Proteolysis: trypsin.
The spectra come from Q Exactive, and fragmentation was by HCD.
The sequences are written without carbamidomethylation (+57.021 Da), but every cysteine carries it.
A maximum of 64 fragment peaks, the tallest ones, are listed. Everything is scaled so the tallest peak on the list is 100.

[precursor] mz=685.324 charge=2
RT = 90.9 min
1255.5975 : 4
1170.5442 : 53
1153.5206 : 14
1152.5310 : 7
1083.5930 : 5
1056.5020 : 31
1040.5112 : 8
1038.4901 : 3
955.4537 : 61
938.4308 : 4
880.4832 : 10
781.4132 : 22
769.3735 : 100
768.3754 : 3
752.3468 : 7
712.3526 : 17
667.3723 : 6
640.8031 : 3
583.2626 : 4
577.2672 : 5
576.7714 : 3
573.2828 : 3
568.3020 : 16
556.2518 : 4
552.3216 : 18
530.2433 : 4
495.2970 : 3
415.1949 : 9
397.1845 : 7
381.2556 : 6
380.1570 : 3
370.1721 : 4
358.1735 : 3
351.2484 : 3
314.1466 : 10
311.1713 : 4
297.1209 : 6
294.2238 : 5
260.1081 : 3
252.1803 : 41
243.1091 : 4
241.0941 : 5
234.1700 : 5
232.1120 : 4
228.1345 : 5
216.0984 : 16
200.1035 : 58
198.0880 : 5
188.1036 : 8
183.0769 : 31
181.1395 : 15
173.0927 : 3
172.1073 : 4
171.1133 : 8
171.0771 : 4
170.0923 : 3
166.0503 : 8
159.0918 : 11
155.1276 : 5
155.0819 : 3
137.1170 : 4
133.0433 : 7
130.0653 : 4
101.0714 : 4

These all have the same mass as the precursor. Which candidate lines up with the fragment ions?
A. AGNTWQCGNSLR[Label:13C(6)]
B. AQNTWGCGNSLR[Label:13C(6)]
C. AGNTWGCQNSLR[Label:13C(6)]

The peptide is AQNTWGCGNSLR[Label:13C(6)] (B). How many b and y ions match? 8 for A, 13 for B and 6 for C.

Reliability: secure
Fragment assignments: imm. Q = 101.0714 | imm. C(cam) = 133.0433 | imm. W = 159.0918 | a2 = 172.1073 | y1 = 181.1395 | b2-17 = 183.0769 | internal-NT-28 = 188.1036 | internal-NT-18 = 198.0880 | b2 = 200.1035 | internal-NT = 216.0984 | internal-QN = 243.1091 | y2 = 294.2238 | b3-17 = 297.1209 | b3 = 314.1466 | y3 = 381.2556 | b4-18 = 397.1845 | b4 = 415.1949 | y4 = 495.2970 | y5 = 552.3216 | y10-18(2+) = 576.7714 | y10-17(2+) = 577.2672 | b5-18 = 583.2626 | y11-18(2+) = 640.8031 | y6 = 712.3526 | y7-17 = 752.3468 | y7 = 769.3735 | y8-17 = 938.4308 | y8 = 955.4537 | y9-18 = 1038.4901 | y9 = 1056.5020 | y10-18 = 1152.5310 | y10-17 = 1153.5206 | y10 = 1170.5442